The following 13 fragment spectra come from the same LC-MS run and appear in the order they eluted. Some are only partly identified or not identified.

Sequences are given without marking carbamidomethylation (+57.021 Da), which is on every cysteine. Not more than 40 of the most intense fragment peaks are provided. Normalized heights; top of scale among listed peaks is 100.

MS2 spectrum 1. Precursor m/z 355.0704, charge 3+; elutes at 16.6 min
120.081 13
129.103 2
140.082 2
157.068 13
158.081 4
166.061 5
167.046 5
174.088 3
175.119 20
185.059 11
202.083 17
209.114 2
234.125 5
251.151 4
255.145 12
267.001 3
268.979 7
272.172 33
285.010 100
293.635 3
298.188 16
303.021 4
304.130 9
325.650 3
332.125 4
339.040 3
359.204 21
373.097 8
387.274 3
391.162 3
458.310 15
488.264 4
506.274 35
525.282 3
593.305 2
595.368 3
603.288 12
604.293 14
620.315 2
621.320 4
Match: no reliable match

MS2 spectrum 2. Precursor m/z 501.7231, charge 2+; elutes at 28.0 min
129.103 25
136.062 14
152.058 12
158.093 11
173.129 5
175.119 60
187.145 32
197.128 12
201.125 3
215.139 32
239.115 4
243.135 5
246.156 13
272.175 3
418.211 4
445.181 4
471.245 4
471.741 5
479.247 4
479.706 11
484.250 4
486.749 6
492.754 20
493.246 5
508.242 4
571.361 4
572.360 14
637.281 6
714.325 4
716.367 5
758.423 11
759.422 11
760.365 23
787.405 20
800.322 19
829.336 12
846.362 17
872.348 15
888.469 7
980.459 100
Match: none found

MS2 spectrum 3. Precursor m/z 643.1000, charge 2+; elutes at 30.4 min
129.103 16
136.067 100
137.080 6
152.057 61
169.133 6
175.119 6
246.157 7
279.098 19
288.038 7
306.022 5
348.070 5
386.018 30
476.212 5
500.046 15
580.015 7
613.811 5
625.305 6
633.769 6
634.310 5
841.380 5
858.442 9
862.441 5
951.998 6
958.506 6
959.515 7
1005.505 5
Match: not identified

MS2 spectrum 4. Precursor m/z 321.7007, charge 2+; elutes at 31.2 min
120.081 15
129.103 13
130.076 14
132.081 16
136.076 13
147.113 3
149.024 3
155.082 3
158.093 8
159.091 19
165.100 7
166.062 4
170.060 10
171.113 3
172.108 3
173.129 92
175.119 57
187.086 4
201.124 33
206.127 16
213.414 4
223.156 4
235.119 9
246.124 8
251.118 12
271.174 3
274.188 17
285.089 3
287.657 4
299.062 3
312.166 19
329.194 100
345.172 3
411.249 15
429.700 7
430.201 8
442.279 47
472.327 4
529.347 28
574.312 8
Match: unassigned

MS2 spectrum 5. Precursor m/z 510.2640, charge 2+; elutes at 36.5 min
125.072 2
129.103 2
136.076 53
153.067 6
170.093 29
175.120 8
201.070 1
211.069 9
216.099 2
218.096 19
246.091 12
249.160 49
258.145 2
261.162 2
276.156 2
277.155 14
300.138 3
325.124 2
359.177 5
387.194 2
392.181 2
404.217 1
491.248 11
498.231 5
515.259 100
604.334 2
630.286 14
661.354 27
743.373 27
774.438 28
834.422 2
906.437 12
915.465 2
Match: NMLGLSQEK (high)
PTMs: none | Molecular formula: C42H74N12O15S | Intensity explained: 25% | Cleavages seen: 6 of 8 | Stretches of unproven order: N1-M2, E8-K9
Fragment ions: 129.10 = y1-H2O+ | 218.10 = a2+ | 246.09 = b2+ | 258.15 = y2-H2O+ | 276.16 = y2+ | 359.18 = b3+ | 387.19 = y3-NH3+ | 404.22 = y3+ | 491.25 = y4+ | 604.33 = y5+ | 661.35 = y6+ | 774.44 = y7+

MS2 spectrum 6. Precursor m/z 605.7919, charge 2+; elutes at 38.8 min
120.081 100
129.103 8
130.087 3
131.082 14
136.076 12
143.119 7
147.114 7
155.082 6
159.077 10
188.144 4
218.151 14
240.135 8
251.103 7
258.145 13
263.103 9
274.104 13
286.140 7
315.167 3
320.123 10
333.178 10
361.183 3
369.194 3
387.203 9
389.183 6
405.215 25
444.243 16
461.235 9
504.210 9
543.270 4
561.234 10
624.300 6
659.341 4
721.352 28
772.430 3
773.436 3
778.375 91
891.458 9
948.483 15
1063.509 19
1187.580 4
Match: no peptide assigned
A peptide near this m/z would explain some peaks: FNGIGPYQDAK, 2+, precursor 605.30. Ions: 147.11 = y1+ | 218.15 = y2+ | 333.18 = y3+ | 461.24 = y4+ | 624.30 = y5+ | 721.35 = y6+ | 778.38 = y7+ | 891.46 = y8+ | 948.48 = y9+

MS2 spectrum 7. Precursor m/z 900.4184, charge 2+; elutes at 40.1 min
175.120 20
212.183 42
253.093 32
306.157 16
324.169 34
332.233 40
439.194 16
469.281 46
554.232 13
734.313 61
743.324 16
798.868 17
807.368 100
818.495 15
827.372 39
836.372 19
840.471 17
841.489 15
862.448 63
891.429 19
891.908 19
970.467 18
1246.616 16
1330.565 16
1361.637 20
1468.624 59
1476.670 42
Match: no confident match

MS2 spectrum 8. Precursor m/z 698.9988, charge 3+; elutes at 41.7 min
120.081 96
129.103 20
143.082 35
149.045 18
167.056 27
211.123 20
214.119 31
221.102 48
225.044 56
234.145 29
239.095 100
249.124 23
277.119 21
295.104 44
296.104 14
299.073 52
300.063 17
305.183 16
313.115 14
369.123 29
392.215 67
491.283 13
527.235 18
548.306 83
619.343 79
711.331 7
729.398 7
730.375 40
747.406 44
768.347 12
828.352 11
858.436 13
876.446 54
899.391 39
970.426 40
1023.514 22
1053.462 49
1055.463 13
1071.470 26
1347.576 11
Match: unknown

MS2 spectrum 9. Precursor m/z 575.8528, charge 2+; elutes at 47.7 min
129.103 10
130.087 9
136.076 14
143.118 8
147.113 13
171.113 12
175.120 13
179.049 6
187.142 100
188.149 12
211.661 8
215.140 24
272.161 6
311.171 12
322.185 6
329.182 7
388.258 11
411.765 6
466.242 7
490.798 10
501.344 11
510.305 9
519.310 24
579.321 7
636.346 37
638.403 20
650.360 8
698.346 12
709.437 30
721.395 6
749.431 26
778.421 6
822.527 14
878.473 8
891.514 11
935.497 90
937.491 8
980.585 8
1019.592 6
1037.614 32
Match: GIRQPEPLLK (very low) or GRIQPEPLLK (very low)
The peaks leave doubt about the order of one residue pair.
Fragment ions (first sequence): 129.10 = y1-H2O+ | 130.09 = y1-NH3+ | 143.12 = a2+ | 147.11 = y1+ | 171.11 = b2+ | 490.80 = y8++ | 778.42 = b7+ | 891.51 = b8+ | 980.59 = y8+
Probably co-isolated: TLGELGLYQR, 2+, precursor 575.32. Ions: 175.12 = y1+ | 215.14 = b2+ | 272.16 = b3+ | 466.24 = y3+ | 579.32 = y4+ | 636.35 = y5+ | 749.43 = y6+ | 878.47 = y7+ | 935.50 = y8+

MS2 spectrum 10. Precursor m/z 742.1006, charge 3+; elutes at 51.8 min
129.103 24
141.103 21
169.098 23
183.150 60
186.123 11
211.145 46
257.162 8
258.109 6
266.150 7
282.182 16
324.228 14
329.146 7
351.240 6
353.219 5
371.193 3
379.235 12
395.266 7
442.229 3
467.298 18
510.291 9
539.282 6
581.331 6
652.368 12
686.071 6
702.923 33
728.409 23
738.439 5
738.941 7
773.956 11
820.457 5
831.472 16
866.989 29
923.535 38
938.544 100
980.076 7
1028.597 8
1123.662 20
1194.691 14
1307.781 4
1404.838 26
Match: unidentified

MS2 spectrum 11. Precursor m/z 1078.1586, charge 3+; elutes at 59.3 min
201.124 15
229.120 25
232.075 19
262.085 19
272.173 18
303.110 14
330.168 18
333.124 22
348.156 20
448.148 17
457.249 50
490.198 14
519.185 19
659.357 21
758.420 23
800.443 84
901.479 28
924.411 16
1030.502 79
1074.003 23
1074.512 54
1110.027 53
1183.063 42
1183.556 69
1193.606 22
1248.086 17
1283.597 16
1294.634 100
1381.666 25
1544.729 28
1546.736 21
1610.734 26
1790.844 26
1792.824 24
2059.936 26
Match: unassigned

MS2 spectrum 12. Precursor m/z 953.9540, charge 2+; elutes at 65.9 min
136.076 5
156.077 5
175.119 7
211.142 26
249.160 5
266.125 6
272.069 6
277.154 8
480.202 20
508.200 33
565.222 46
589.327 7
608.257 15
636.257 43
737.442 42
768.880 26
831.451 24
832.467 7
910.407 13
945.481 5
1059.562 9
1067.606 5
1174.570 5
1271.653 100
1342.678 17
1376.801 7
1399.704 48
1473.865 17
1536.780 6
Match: unidentified

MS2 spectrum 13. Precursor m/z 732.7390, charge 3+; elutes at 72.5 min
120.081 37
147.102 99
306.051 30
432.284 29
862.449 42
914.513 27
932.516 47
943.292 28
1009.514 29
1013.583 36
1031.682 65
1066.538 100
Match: GIVHPVIDTVVGFSDIDTALK (fairly high)
PTMs: none | Molecular formula: C100H162N24O31 | Intensity explained: 61% | Cleavages seen: 5 of 20 | Stretches of unproven order: G1-T9, S14-D17, T18-K21
Fragment ions: 120.08 = immonium F | 432.28 = y4+ | 862.45 = y8+ | 914.51 = b9-H2O+ | 932.52 = b9+ | 1009.51 = y9+ | 1013.58 = b10-H2O+ | 1066.54 = y10+

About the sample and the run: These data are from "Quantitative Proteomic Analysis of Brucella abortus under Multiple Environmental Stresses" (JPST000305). Species sampled: Brucella abortus. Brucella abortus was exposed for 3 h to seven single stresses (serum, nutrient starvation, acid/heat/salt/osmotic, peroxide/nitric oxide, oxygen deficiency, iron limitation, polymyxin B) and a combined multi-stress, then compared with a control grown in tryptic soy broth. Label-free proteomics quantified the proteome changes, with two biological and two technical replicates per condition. The sample: strain: 104-M; material: cells. Protein digestion was performed with trypsin. Source instrument: Q Exactive.